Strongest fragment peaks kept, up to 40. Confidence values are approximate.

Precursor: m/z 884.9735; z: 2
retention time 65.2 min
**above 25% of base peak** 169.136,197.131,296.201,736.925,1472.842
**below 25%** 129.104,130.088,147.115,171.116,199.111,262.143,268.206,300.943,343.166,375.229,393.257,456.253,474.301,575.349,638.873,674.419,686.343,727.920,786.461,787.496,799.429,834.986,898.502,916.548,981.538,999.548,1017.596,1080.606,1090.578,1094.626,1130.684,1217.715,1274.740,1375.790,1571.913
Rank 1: GFVFEVFDQVAGQVAR
Reliability: 0.55
Neutral mass: 1767.932 Da
Identified fragments:
* 456.253 = y4-NH3
* 1090.578 = y10

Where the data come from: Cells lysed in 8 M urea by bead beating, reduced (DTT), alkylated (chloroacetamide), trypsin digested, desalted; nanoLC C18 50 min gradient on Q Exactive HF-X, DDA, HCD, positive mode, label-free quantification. Proteolytic enzyme: trypsin. Spectra were recorded on Q Exactive HF-X using HCD fragmentation.